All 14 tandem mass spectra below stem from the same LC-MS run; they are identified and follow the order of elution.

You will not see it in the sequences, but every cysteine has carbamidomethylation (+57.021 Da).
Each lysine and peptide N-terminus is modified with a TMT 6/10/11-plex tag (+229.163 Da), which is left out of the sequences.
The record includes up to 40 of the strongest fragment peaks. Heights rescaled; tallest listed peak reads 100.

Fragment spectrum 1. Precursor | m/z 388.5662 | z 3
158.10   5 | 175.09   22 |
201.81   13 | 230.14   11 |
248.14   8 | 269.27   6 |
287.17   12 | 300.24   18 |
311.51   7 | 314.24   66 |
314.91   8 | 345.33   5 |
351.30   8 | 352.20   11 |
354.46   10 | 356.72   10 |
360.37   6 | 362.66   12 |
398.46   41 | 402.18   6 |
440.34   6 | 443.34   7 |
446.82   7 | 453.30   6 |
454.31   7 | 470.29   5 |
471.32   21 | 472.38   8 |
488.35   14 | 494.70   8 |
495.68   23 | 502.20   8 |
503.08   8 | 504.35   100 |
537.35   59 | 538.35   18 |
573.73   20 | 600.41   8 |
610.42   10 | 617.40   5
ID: GPSRPAPPR
Match confidence: 99%
Share of listed intensity explained: 53%
Fragment annotation: 314.24 b4 2+, 537.35 y5, 398.46 b6 2+, 495.68 b8 2+, 175.09 y1, 471.32 b3, 538.35 y5 isotope, 287.17 b1, 362.66 b5 2+, 352.20 y3-NH3, 351.30 y3-H2O, 472.38 b3 isotope, 443.34 a3, 446.82 b7 2+, 440.34 y4, 269.27 y5 2+, 453.30 b3-H2O, 158.10 y1-NH3

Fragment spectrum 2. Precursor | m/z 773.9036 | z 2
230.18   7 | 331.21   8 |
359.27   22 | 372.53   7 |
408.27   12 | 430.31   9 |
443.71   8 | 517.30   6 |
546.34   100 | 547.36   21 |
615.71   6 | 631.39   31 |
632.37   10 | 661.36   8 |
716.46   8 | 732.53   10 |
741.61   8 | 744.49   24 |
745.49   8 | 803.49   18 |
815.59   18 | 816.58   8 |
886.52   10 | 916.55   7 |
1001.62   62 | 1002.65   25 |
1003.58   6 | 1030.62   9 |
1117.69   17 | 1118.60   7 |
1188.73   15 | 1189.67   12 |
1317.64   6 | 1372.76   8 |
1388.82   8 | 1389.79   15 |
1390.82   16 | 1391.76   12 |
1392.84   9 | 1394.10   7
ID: EASNLAADASAAAR
Match confidence: 99%
Share of listed intensity explained: 78%
Fragment annotation: 546.34 y6, 1001.62 b8, 631.39 b4, 1002.65 b8 isotope, 744.49 b5, 359.27 b1, 547.36 y6 isotope, 815.59 b6, 803.49 y9, 1117.69 y12, 1188.73 y13, 1189.67 y13 isotope, 732.53 y8, 886.52 b7, 632.37 b4 isotope, 430.31 b2, 1030.62 y11, 716.46 a5, 816.58 b6 isotope, 1372.76 b13, 745.49 b5 isotope, 661.36 y7, 1118.60 y12 isotope, 916.55 y10, 517.30 b3

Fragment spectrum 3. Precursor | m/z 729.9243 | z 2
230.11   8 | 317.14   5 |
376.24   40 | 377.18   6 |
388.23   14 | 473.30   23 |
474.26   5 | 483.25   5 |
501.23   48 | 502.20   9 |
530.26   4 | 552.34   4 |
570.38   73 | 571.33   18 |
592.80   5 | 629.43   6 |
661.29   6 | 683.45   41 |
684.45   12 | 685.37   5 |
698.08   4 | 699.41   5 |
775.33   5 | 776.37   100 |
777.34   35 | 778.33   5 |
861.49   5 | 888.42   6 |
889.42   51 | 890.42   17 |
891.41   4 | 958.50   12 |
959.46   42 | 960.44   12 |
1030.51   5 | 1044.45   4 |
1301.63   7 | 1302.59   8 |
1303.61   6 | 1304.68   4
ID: SAICDIPPK
Match confidence: 99%
Share of listed intensity explained: 78%
Fragment annotation: 776.37 b5, 570.38 y3, 889.42 b6, 501.23 b3, 683.45 y4, 376.24 y1, 777.34 b5 isotope, 473.30 y2 or a3, 571.33 y3 isotope, 890.42 b6 isotope, 388.23 b2, 684.45 y4 isotope, 958.50 y6, 502.20 b3 isotope, 661.29 b4, 377.18 y1 isotope, 483.25 b3-H2O, 317.14 b1, 861.49 a6, 552.34 y3-H2O

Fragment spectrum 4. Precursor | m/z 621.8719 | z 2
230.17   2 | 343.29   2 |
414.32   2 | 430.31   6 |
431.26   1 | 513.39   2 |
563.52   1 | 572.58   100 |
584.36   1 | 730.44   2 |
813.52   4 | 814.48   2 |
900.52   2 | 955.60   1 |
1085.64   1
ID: LAVAGGDAAIR
Match confidence: 90%
Share of listed intensity explained: 16%
Fragment annotation: 430.31 y4, 813.52 b7, 414.32 b2, 513.39 b3, 814.48 b7 isotope, 343.29 b1, 955.60 b9, 431.26 y4 isotope

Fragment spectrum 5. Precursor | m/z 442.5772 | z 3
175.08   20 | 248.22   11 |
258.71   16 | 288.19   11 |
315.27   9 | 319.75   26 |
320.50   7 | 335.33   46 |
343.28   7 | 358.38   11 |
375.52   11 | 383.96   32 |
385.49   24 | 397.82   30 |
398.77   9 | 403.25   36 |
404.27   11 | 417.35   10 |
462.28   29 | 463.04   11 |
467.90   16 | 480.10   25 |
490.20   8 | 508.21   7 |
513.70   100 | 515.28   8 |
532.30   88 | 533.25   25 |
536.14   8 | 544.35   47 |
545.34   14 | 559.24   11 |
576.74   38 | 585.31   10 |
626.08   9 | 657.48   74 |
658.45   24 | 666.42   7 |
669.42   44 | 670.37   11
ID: QWLHEIDR
Match confidence: 99%
Share of listed intensity explained: 59%
Fragment annotation: 532.30 y4, 657.48 b3, 544.35 b2, 335.33 y5 2+, 669.42 y5, 576.74 b7 2+, 403.25 y3, 397.82 b4 2+, 462.28 b5 2+, 533.25 y4 isotope, 658.45 b3 isotope, 175.08 y1, 545.34 b2 isotope, 404.27 y3 isotope, 358.38 b1, 670.37 y5 isotope, 515.28 y4-NH3

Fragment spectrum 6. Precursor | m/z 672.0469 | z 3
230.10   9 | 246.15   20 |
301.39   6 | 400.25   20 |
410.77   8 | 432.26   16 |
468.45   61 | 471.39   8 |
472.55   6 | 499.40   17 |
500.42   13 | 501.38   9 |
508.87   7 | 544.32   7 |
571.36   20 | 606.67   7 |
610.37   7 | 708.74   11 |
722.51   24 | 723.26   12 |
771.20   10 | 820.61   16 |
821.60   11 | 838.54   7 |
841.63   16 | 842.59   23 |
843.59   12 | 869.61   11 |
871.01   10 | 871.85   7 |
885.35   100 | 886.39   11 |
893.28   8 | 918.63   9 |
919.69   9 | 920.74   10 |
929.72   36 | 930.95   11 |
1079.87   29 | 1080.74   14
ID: AVTYRDPLGQLPVEAR
Match confidence: 99%
Share of listed intensity explained: 55%
Fragment annotation: 885.35 b14 2+, 468.45 b6 2+, 1079.87 y10, 722.51 b11 2+, 571.36 y5, 246.15 y2, 400.25 b2, 820.61 b5 or b13 2+, 1080.74 y10 isotope, 869.61 y8, 771.20 b12 2+, 920.74 b15 2+, 918.63 b6-NH3, 410.77 b5 2+, 301.39 b1

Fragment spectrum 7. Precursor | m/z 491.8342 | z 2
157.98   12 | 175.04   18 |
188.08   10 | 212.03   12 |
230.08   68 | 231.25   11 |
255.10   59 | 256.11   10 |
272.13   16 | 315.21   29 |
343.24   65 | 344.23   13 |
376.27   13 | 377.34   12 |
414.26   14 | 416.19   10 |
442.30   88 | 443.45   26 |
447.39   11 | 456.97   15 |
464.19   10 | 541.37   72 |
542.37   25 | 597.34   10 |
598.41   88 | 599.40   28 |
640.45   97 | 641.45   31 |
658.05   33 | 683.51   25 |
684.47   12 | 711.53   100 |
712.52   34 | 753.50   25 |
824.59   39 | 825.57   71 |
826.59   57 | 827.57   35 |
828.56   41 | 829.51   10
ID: LVVGLPR
Match confidence: 99%
Share of listed intensity explained: 52%
Fragment annotation: 711.53 b5, 640.45 y6, 442.30 y4 or b2, 598.41 b4, 541.37 y5 or b3, 343.24 b1, 712.52 b5 isotope, 641.45 y6 isotope, 315.21 a1, 599.40 b4 isotope, 683.51 a5, 175.04 y1, 272.13 y2, 414.26 a2

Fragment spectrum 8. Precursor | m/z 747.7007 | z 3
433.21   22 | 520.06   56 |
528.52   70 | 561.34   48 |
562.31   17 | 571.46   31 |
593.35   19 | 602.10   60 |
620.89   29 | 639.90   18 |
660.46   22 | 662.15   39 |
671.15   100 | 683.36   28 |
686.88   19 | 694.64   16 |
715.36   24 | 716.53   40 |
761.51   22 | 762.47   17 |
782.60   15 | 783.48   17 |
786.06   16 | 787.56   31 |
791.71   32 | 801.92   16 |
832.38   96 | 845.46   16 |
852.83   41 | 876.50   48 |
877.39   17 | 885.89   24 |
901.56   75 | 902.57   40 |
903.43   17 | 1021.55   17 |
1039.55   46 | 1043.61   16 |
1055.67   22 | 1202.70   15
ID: ELVTDNPGFYDTVQEER
Match confidence: 99%
Share of listed intensity explained: 61%
Fragment annotation: 671.15 y11 2+, 901.56 b6, 528.52 b8 2+, 602.10 b9 2+, 561.34 y4, 876.50 y7, 1039.55 y8, 902.57 b6 isotope, 791.71 b12 2+, 571.46 b3, 787.56 b5, 683.36 b10 2+, 885.89 y15 2+, 761.51 y6, 1055.67 b8, 660.46 y5, 433.21 y3, 562.31 y4 isotope, 877.39 y7 isotope, 1021.55 y8-H2O, 782.60 b12-H2O 2+, 1202.70 b9

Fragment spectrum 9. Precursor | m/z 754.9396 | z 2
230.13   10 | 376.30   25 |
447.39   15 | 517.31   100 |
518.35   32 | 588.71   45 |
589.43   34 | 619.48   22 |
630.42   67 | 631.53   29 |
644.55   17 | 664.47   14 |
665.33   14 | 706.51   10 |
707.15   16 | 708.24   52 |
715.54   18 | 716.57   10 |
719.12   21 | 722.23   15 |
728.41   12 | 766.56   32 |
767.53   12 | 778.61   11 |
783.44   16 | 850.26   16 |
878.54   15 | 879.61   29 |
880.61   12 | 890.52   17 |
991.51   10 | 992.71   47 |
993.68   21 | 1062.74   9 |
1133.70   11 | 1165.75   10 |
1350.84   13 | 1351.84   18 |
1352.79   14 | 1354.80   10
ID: DGDLIFTAAK
Match confidence: 99%
Share of listed intensity explained: 51%
Fragment annotation: 517.31 b3, 630.42 b4, 992.71 y7, 766.56 y5, 879.61 y6, 631.53 b4 isotope, 376.30 y1, 619.48 y4, 993.68 y7 isotope, 890.52 b6, 447.39 y2, 767.53 y5 isotope, 880.61 y6 isotope, 1133.70 b9, 991.51 b7, 1062.74 b8

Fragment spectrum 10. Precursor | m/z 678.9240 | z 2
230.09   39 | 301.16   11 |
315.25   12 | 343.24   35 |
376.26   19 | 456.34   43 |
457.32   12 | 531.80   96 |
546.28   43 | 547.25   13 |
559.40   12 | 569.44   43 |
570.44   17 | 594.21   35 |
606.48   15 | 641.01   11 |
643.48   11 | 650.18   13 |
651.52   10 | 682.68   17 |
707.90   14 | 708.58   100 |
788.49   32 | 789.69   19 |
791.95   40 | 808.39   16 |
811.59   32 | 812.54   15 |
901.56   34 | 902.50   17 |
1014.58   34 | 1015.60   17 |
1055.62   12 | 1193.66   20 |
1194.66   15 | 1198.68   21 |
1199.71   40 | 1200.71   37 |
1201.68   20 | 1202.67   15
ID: LLLLEGTAAAR
Match confidence: 99%
Share of listed intensity explained: 41%
Fragment annotation: 569.44 b3, 456.34 b2, 546.28 y6, 343.24 b1, 901.56 y9, 1014.58 y10, 811.59 b5, 788.49 y8, 789.69 y8 isotope, 1015.60 y10 isotope, 902.50 y9 isotope, 682.68 b4, 570.44 b3 isotope, 812.54 b5 isotope, 547.25 y6 isotope, 315.25 a1, 457.32 b2 isotope

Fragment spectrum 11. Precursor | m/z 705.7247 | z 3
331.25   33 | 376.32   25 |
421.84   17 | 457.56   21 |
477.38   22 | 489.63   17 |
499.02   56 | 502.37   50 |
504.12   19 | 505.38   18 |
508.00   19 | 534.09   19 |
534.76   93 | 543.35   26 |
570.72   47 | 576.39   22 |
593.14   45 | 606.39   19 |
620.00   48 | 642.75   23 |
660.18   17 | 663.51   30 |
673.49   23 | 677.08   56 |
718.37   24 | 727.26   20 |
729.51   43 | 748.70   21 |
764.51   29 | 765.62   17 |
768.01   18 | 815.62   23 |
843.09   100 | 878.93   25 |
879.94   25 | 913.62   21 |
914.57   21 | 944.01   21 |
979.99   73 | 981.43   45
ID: EIAEGLATAVVVASEDRR
Match confidence: 90%
Share of listed intensity explained: 17%
Fragment annotation: 593.14 b10 2+, 729.51 b5, 331.25 y2, 543.35 b3 or b9 2+, 878.93 y17 2+, 642.75 b11 2+, 913.62 b7

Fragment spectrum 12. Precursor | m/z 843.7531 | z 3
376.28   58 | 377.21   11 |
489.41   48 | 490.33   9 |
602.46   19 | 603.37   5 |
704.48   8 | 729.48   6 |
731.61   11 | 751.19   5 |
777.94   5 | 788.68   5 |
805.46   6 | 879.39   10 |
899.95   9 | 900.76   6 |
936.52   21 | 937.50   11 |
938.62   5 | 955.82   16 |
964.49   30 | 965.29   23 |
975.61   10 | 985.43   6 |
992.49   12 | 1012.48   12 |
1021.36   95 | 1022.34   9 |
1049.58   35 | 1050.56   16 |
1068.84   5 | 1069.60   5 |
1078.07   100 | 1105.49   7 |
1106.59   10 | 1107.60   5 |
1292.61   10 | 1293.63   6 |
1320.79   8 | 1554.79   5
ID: STNGDTMLGGEDFDEELLK
Match confidence: 99%
Share of listed intensity explained: 64%
Fragment annotation: 1021.36 b17 2+, 376.28 y1, 489.41 y2, 1049.58 b8, 964.49 b16 2+, 936.52 b7, 602.46 y3, 1050.56 b8 isotope, 937.50 b7 isotope, 731.61 y4, 377.21 y1 isotope, 1292.61 b11, 1106.59 b9, 975.61 y6, 899.95 b15 2+, 490.33 y2 isotope, 1293.63 b11 isotope, 805.46 b6, 603.37 y3 isotope, 788.68 y12-H2O 2+, 1554.79 b13, 777.94 b13 2+

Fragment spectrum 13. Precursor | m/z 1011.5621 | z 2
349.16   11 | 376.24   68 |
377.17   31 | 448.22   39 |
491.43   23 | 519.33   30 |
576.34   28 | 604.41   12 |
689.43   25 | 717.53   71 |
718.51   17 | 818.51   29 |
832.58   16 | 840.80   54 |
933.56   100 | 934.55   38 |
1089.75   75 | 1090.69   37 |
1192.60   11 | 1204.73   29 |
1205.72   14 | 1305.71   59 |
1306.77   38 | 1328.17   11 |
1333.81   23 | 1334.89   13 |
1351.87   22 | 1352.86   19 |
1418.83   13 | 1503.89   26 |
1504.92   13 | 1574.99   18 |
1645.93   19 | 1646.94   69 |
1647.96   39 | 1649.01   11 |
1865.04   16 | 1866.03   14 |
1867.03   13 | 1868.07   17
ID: FAAGLEDSGLDLLDK
Match confidence: 99%
Share of listed intensity explained: 82%
Fragment annotation: 933.56 b7, 1089.75 y8, 717.53 y4, 1646.94 b14, 376.24 y1, 1305.71 b11, 1647.96 b14 isotope, 448.22 b2, 1306.77 b11 isotope, 934.55 b7 isotope, 1090.69 y8 isotope, 519.33 b3, 1204.73 y9, 818.51 b6, 576.34 b4, 1503.89 y12, 689.43 b5, 491.43 y2 or a3, 1333.81 y10, 1645.93 y14, 1574.99 y13, 718.51 y4 isotope, 832.58 y5, 1205.72 y9 isotope, 1334.89 y10 isotope, 1418.83 b12, 1504.92 y12 isotope, 604.41 y3, 349.16 a1

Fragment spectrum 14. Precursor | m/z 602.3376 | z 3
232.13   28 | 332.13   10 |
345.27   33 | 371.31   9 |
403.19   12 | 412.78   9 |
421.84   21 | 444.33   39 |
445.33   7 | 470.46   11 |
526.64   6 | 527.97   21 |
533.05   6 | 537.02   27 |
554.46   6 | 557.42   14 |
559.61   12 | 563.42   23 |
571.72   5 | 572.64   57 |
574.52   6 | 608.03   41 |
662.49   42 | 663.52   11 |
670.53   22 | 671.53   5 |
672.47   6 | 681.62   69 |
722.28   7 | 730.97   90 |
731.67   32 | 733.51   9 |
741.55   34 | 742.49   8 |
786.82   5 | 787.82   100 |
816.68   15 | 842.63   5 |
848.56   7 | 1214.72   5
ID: VIDIATDDAAFVLGR
Match confidence: 99%
Share of listed intensity explained: 86%
Fragment annotation: 787.82 b13 2+, 730.97 b12 2+, 681.62 b11 2+, 572.64 b9 2+, 662.49 y6, 608.03 b10 2+, 444.33 y4, 741.55 b5, 345.27 y3, 232.13 y2, 537.02 b8 2+, 563.42 b9-H2O 2+, 670.53 b4, 421.84 b6 2+, 527.97 b8-H2O 2+, 557.42 b3, 470.46 b7-H2O 2+, 663.52 y6 isotope, 733.51 y7, 371.31 b5 2+, 742.49 b5 isotope, 445.33 y4 isotope, 848.56 y8, 533.05 y10 2+, 574.52 y5-NH3, 672.47 b11-H2O 2+, 842.63 b6, 1214.72 b10, 671.53 b4 isotope

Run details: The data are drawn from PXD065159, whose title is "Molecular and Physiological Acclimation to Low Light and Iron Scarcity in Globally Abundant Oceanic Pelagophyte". The origin of the sample is Pelagomonas calceolata. Cell pellets lysed, proteins reduced, alkylated, trypsin digested, C18 desalted, TMT10plex labelled with pooled reference channels, five sets fractionated by high-pH C18 and analysed on an LTQ Orbitrap Velos. Conditions of this sample: strain: CCMP1756; material: cells; medium: Aquil synthetic seawater; mixed conditions: iron replete, deplete and resupply at high and low light, day and night, plus pooled reference; fraction: 9. Protein digestion was performed with trypsin. Peptides were fragmented with CID and the spectra were recorded on LTQ Orbitrap Velos. Fragment masses are of low resolution, good to about 0.5 m/z.